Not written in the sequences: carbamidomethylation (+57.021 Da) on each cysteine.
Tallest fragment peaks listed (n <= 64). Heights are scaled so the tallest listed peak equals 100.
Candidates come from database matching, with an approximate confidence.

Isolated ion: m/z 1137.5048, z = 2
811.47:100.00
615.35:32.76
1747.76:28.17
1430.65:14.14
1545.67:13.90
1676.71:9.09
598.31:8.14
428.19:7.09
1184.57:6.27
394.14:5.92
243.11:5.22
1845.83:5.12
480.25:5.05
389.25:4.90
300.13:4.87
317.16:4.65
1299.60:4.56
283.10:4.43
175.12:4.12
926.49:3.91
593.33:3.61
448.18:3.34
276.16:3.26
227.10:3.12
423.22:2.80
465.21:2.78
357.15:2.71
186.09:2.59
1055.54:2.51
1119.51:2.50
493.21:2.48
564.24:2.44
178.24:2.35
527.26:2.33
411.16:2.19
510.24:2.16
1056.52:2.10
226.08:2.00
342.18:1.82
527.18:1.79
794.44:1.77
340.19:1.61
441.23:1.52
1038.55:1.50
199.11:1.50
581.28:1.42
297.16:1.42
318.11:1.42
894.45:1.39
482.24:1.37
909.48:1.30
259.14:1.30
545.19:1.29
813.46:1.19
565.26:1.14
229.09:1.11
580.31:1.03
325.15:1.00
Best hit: ANNQVAMDMDEEDPVPEITR
Chance of being right: 99%
Monoisotopic mass: 2272.9940 Da | Error: +0.5 ppm | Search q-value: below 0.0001 | Protein: vesicle-fusing ATPase (g.33292, A0A1B6FUT9) | Position in protein: 712-731 | Order not fixed by the main ion series: A1-N2, P14-V15, P16-E17
Ions assigned:
- 175.12: y1
- 186.09: b2
- 199.11: internal PE-CO
- 227.10: internal PE
- 229.09: internal NN
- 243.11: internal NQ
- 259.14: y2-NH3
- 276.16: y2
- 283.10: b3-NH3
- 300.13: b3
- 318.11: internal AMD
- 340.19: internal PEI
- 342.18: internal NQV
- 357.15: internal NNQ
- 389.25: y3
- 411.16: b4-NH3
- 423.22: internal PVPE
- 428.19: b4
- 510.24: b5-NH3
- 527.26: b5
- 598.31: y5-NH3
- 615.35: y5
- 794.44: y7-NH3
- 811.47: y7
- 926.49: y8
- 1055.54: y9
- 1184.57: y10
- 1299.60: y11
- 1430.65: y12
- 1545.67: y13
- 1676.71: y14
- 1747.76: y15

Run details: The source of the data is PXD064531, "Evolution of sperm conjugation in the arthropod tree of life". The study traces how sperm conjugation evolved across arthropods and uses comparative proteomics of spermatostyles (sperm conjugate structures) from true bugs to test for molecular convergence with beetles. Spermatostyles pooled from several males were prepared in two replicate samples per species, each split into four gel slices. Sample conditions: organism: Cuerna striata; material: spermatostyles (pooled from several males); extract: SDS-PAGE gel slice, in-gel tryptic digest; fraction: gel slice 2. Digestion protease: trypsin. Instrument of acquisition: Orbitrap Fusion Lumos.